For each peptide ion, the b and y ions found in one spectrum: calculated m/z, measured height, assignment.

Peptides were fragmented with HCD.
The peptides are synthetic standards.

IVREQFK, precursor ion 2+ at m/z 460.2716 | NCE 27
147.113;7402 "y1"
213.160;1500 "b2"
294.181;3999 "y2"
313.685;1600 "b5^2+"
369.261;1100 "b3"
403.730;2900 "y6^2+"
422.240;800 "y3"
498.303;1999 "b4"
551.282;700 "y4"
626.362;9101 "b5"
707.383;3999 "y5"
773.430;9999 "b6"
806.452;3601 "y6"

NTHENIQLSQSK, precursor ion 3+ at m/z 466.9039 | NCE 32
147.113;700 "y1"
216.098;1400 "b2"
225.121;400 "y4^2+"
234.145;3300 "y2"
281.663;200 "y5^2+"
298.625;600 "b5^2+"
353.157;1300 "b3"
355.167;700 "b6^2+"
362.203;1000 "y3"
449.235;7299 "y4"
482.199;2700 "b4"
562.320;8998 "y5"
592.307;200 "y10^2+"
596.242;9999 "b5"
690.378;1999 "y6"
709.326;2900 "b6"
837.385;600 "b7"

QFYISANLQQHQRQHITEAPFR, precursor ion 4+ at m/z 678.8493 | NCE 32
175.119;930 "y1"
276.134;930 "b2"
419.240;233 "y3"
439.198;814 "b3"
485.759;233 "y8^2+"
490.277;1163 "y4"
507.267;465 "y12^3+"
552.282;233 "b4"
592.640;349 "y14^3+"
619.320;698 "y5"
627.839;581 "y10^2+"
630.334;581 "y15^3+"
665.831;349 "b11^2+"
668.349;1395 "y16^3+"
691.868;1279 "y11^2+"
692.028;1976 "y17^3+"
710.351;233 "b6"
720.367;2673 "y6"
721.039;9999 "y18^3+"
758.733;3139 "y19^3+"
760.397;1744 "y12^2+"
807.910;233 "b13^2+"
813.088;2558 "y20^3+"
824.427;1628 "y13^2+"
833.452;1279 "y7"
862.110;233 "y21^3+"
871.940;349 "b14^2+"
888.456;1628 "y14^2+"
944.998;814 "y15^2+"
970.510;233 "y8"
1002.020;814 "y16^2+"
1037.538;698 "y17^2+"
1081.054;2209 "y18^2+"

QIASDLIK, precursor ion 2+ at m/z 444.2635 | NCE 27
147.113;3200 "y1"
242.150;600 "b2"
260.197;1400 "y2"
323.692;1100 "y6^2+"
373.281;1400 "y3"
380.234;100 "y7^2+"
488.308;1700 "y4"
575.340;4499 "y5"
646.377;9999 "y6"
759.461;500 "y7"

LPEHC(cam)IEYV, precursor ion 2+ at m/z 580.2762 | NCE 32
118.086;3300 "y1"
211.144;200 "b2"
281.150;6000 "y2"
319.142;800 "b5^2+"
340.187;200 "b3"
375.684;600 "b6^2+"
440.205;2099 "b7^2+"
477.246;1400 "b4"
521.737;300 "b8^2+"
637.276;4499 "b5"
750.360;3000 "b6"
820.366;200 "y6"
879.403;9999 "b7"
1042.466;1400 "b8"
1046.461;500 "y8"

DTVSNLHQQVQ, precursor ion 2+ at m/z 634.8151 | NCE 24
147.076;7499 "y1"
217.082;2500 "b2"
512.246;3750 "b9^2+"
561.781;9999 "b10^2+"
577.302;2500 "y10^2+"
953.480;2500 "y8"
1023.485;2500 "b9"
1122.554;5000 "b10"

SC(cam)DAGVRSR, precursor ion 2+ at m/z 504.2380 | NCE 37
175.119;2600 "y1"
248.070;1500 "b2"
262.151;900 "y2"
287.675;300 "y5^2+"
323.193;9999 "y6^2+"
363.097;1500 "b3"
380.707;700 "y7^2+"
460.722;1300 "y8^2+"
574.342;500 "y5"
645.379;500 "y6"
746.325;300 "b7"
760.406;600 "y7"

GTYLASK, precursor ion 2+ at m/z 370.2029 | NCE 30
147.113;4399 "y1"
159.076;3899 "b2"
234.145;8100 "y2"
291.168;500 "y5^2+"
305.182;9999 "y3"
322.140;400 "b3"
418.266;7402 "y4"
435.224;400 "b4"
506.261;100 "b5"
581.329;6899 "y5"

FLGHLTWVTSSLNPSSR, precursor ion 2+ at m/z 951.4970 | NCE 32
175.119;600 "y1"
261.160;200 "b2"
262.151;200 "y2"
349.183;100 "y3"
446.236;2300 "y4"
455.240;3798 "b4"
560.279;900 "y5"
568.324;3401 "b5"
669.372;1400 "b6"
673.363;500 "y6"
760.395;900 "y7"
792.910;1000 "y14^2+"
821.421;600 "y15^2+"
847.427;1899 "y8"
855.451;1000 "b7"
877.963;200 "y16^2+"
948.474;6298 "y9"
954.520;900 "b8"
1047.543;5200 "y10"
1055.567;200 "b9"
1142.599;100 "b10"
1229.631;200 "b11"
1233.622;6000 "y11"
1334.670;9999 "y12"
1447.754;5200 "y13"
1456.758;400 "b13"
1584.813;100 "y14"
1641.834;600 "y15"

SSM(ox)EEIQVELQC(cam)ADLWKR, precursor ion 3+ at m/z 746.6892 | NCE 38
175.071;1100 "b2"
175.119;7099 "y1"
303.214;2099 "y2"
322.107;1400 "b3"
394.724;300 "y6^2+"
451.149;800 "b4"
474.740;1000 "y7^2+"
489.293;3300 "y3"
580.192;1600 "b5"
595.311;900 "y9^2+"
602.377;8900 "y4"
659.832;400 "y10^2+"
693.276;600 "b6"
717.404;3501 "y5"
788.441;3999 "y6"
821.335;700 "b7"
948.472;9999 "y7"
1076.531;5698 "y8"
1189.615;4799 "y9"
1318.657;4399 "y10"
1417.726;2400 "y11"
1545.784;900 "y12"

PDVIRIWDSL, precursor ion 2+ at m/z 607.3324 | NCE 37
132.102;3999 "y1"
213.087;9999 "b2"
219.134;4499 "y2"
291.174;800 "b5^2+"
312.155;2900 "b3"
347.716;400 "b6^2+"
498.269;1400 "b8^2+"
581.341;3899 "b5"
694.425;1500 "b6"
789.425;2400 "y6"
880.504;1400 "b7"
902.509;3701 "y7"
995.531;5698 "b8"
1001.578;5297 "y8"
1082.563;1000 "b9"
1116.605;8300 "y9"

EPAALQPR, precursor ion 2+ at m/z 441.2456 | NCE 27
175.119;800 "y1"
227.103;200 "b2"
257.161;1000 "y4^2+"
272.172;8100 "y2"
292.679;100 "y5^2+"
328.198;600 "y6^2+"
376.724;1899 "y7^2+"
400.230;7001 "y3"
513.314;9999 "y4"
584.352;4099 "y5"
655.389;7900 "y6"

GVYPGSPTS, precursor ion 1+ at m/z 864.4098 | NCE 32
157.097;200 "b2"
207.098;600 "y2"
304.150;6699 "y3"
320.160;500 "b3"
391.182;1100 "y4"
448.204;300 "y5"
545.257;9999 "y6"
561.267;800 "b6"
708.320;3000 "y7"

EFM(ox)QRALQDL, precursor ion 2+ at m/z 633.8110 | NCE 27
132.102;5097 "y1"
247.129;9999 "y2"
277.118;1400 "b2"
375.187;3999 "y3"
424.154;800 "b3"
446.721;800 "b7^2+"
510.750;1700 "b8^2+"
568.264;2700 "b9^2+"
569.290;1800 "y9^2+"
708.313;1100 "b5"
715.410;2199 "y6"
779.350;2700 "b6"
843.468;3701 "y7"
892.435;9101 "b7"
990.504;3200 "y8"
1020.493;4599 "b8"
1135.520;1999 "b9"